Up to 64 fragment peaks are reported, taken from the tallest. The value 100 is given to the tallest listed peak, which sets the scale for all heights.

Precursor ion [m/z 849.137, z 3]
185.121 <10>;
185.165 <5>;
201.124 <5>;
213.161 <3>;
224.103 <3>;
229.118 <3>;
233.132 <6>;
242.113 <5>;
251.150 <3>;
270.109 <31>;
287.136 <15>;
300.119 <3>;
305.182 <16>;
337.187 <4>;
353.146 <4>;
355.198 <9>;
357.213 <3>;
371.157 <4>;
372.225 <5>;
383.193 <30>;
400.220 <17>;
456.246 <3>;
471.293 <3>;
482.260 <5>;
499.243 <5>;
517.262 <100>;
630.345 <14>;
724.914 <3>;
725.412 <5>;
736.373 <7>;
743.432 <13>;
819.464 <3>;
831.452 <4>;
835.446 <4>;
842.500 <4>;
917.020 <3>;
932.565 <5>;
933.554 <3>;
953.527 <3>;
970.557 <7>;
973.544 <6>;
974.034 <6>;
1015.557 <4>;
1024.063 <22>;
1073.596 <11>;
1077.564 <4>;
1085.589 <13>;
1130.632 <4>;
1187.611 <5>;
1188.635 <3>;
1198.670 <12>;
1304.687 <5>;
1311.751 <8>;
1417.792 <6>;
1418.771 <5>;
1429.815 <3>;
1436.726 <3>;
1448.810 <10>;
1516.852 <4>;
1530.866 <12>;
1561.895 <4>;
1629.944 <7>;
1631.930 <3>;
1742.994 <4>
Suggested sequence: (carb)-KDIVTNNGVIHLIDQVLIPDSAK - 99%
PTMs: carbamylation on the N-terminus
Formula: C112H189N31O36
Theoretical neutral mass: 2544.3912 Da
Matched intensity: 70%
Bond coverage: 15 of 22
Precursor neutral mass: 2544.389 Da
Interpreted peaks:
185.121 <10> [none];
185.165 <5> [int(IV-CO)];
201.124 <5> [y2-NH3+];
213.161 <3> [int(IV)];
224.103 <3> [none];
229.118 <3> [int(DI)];
233.132 <6> [none];
242.113 <5> [none];
251.150 <3> [int(IH)];
270.109 <31> [b2-NH3+];
287.136 <15> [b2+];
300.119 <3> [int(PDS)];
305.182 <16> [y3+];
337.187 <4> [none];
353.146 <4> [none];
355.198 <9> [none];
357.213 <3> [none];
371.157 <4> [int(PDSA)];
372.225 <5> [none];
383.193 <30> [b3-NH3+];
400.220 <17> [b3+];
456.246 <3> [int(IDQV)];
471.293 <3> [none];
482.260 <5> [b4-NH3+];
499.243 <5> [none];
517.262 <100> [y5+];
630.345 <14> [y6+];
724.914 <3> [y13++];
725.412 <5> [y13++ isotope];
736.373 <7> [none];
743.432 <13> [y7+];
819.464 <3> [none];
831.452 <4> [none];
835.446 <4> [none];
842.500 <4> [y8+];
917.020 <3> [none];
932.565 <5> [none];
933.554 <3> [none];
953.527 <3> [y9-NH3+];
970.557 <7> [y9+];
973.544 <6> [y18++];
974.034 <6> [none];
1015.557 <4> [y19-NH3++];
1024.063 <22> [y19++];
1073.596 <11> [y20++];
1077.564 <4> [none];
1085.589 <13> [y10+];
1130.632 <4> [none];
1187.611 <5> [none];
1188.635 <3> [none];
1198.670 <12> [y11+];
1304.687 <5> [none];
1311.751 <8> [y12+];
1417.792 <6> [none];
1418.771 <5> [none];
1429.815 <3> [none];
1436.726 <3> [none];
1448.810 <10> [y13+];
1516.852 <4> [none];
1530.866 <12> [none];
1561.895 <4> [y14+];
1629.944 <7> [none];
1631.930 <3> [none];
1742.994 <4> [none]

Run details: Material from Homo sapiens was analysed. Sample details: material: high-grade serous ovarian tumour tissue; clinical group: high-grade serous ovarian cancer. Proteins were digested with trypsin. Tandem mass spectra were obtained by HCD.